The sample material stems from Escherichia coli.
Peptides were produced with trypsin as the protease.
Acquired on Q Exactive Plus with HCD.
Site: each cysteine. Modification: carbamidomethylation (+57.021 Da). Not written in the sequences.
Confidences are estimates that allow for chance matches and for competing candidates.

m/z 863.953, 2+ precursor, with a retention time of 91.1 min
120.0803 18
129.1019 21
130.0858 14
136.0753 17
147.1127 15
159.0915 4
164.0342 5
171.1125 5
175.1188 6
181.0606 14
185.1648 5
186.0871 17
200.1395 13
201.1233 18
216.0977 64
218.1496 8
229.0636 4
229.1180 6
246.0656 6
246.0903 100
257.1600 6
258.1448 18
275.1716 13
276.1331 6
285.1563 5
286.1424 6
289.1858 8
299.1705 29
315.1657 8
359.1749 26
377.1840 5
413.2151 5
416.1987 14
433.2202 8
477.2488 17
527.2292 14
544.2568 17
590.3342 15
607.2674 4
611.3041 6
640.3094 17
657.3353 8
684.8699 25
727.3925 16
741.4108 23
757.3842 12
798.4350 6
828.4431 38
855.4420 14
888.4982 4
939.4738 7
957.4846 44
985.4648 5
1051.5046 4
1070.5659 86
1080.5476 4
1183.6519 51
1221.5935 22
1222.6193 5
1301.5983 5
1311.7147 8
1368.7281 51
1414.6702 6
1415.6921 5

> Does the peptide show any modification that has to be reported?
No.

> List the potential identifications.
MNIGQILETHLGMAAK (prob. 0.99)

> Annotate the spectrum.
{"129.1019": "y1-H2O", "130.0858": "y1-NH3", "147.1127": "y1", "171.1125": "int. IG", "186.0871": "int. GQ", "200.1395": "y2-H2O", "201.1233": "y2-NH3", "218.1496": "y2", "229.0636": "b2-NH3", "246.0903": "b2", "285.1563": "int. NIG", "289.1858": "y3", "299.1705": "int. IGQ", "359.1749": "b3", "413.2151": "int. NIGQ", "416.1987": "b4", "477.2488": "y5", "527.2292": "b5-NH3", "544.2568": "b5", "590.3342": "y6", "640.3094": "b6-NH3", "657.3353": "b6", "684.8699": "y13²⁺", "727.3925": "y7", "741.4108": "y14²⁺", "798.4350": "y15²⁺", "828.4431": "y8", "855.4420": "p-NH3²⁺", "939.4738": "y9-H2O", "957.4846": "y9", "1070.5659": "y10", "1183.6519": "y11", "1311.7147": "y12", "1368.7281": "y13"}

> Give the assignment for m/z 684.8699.
That's y13²⁺ at m/z 684.8699, in other words the last 13 residues (GQILETHLGMAAK), charge 2+.

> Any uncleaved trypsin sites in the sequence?
There are none.

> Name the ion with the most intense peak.
Identity of m/z 246.0903: b2 - the first 2 residues (MN), charge 1+.

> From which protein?
DNA-directed RNA polymerase subunit beta (rpoB, P0A8V4), residues 1107 to 1122.